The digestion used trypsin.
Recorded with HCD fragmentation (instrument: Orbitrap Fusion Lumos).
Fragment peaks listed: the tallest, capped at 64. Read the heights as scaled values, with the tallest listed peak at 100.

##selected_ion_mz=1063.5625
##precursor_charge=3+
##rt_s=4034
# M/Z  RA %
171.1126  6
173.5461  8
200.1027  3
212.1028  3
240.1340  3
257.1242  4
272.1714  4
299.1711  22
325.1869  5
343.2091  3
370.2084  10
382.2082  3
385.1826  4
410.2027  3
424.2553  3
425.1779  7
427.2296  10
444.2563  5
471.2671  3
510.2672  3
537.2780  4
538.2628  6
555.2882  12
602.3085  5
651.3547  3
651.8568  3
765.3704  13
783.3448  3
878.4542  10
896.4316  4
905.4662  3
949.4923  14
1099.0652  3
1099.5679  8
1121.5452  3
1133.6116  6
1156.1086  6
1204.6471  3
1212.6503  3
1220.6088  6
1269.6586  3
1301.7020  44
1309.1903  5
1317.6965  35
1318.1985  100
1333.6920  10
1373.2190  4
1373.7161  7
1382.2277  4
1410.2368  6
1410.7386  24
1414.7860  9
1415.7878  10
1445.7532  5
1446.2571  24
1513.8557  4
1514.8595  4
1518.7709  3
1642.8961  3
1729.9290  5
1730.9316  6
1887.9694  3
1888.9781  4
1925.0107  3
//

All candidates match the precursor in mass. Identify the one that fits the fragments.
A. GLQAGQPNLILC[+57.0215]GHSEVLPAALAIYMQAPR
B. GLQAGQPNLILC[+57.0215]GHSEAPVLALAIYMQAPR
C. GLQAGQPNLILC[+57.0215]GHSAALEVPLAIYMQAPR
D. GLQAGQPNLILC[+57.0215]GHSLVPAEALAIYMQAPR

Select A (GLQAGQPNLILC[+57.0215]GHSEVLPAALAIYMQAPR). Ion matches (b and y): 27 for A, 22 for B, 20 for C and 22 for D.

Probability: 99%
Peak annotations:
- 171.1126: b2
- 200.1027: QA internal
- 212.1028: PN internal
- 240.1340: PAA internal
- 257.1242: QAG internal
- 272.1714: y2
- 299.1711: b3
- 325.1869: PNL internal
- 343.2091: y3
- 370.2084: b4
- 385.1826: QAGQ internal
- 410.2027: b5-NH3
- 424.2553: PAALA internal
- 427.2296: b5
- 471.2671: y4
- 537.2780: b6-H2O
- 538.2628: b6-NH3
- 555.2882: b6
- 602.3085: y5
- 651.3547: y12 2+
- 651.8568: y12 2+ isotope
- 765.3704: y6
- 878.4542: y7
- 949.4923: y8
- 1099.0652: y20 2+
- 1133.6116: y10
- 1156.1086: b23 2+
- 1204.6471: y11
- 1212.6503: b24 2+
- 1301.7020: y12
- 1309.1903: y24-NH3 2+
- 1317.6965: y24 2+
- 1318.1985: y24 2+ isotope
- 1373.2190: y25-NH3 2+
- 1373.7161: y25-NH3 2+ isotope
- 1410.2368: y26 2+
- 1414.7860: y13
- 1415.7878: y13 isotope
- 1445.7532: y27 2+
- 1513.8557: y14
- 1514.8595: y14 isotope
- 1642.8961: y15
- 1729.9290: y16
- 1730.9316: y16 isotope
- 1887.9694: b18
- 1888.9781: b18 isotope